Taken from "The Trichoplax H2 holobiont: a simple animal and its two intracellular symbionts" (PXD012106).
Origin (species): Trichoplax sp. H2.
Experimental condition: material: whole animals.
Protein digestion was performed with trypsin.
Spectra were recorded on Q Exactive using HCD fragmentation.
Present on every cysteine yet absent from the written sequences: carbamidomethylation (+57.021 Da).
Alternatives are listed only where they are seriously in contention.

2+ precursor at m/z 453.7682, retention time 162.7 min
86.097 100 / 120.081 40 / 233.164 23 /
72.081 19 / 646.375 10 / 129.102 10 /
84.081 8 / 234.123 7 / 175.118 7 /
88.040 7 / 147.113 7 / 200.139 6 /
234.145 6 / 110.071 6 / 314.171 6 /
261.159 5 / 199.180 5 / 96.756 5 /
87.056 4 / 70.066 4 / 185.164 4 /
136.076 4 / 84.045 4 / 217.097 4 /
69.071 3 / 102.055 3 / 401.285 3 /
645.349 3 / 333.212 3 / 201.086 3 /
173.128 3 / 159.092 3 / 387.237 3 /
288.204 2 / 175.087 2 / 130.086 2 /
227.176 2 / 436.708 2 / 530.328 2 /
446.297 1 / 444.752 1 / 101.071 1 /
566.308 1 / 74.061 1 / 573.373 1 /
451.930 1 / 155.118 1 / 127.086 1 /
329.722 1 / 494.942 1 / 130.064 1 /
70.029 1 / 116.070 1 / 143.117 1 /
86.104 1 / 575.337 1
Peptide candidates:
* LFAELVSK, probability 0.99
PTMs: none | Chemical formula: C43H71N9O12 | Cleavages seen: 6 of 7 | Order not shown by the fragments: L1-F2
Ion assignments:
ion	m/z
L/I immonium	86.10
F immonium	120.08
a_2	233.16
V immonium	72.08
y_6	646.38
y_1-H2O	129.10
K-NH3 immonium	84.08
y_1	147.11
y_2	234.15
internal AEL	314.17
b_2	261.16
E-H2O immonium	84.05
E immonium	102.06
y_3	333.21
internal AE	201.09
y_1-NH3	130.09
y_4	446.30
y_5	575.34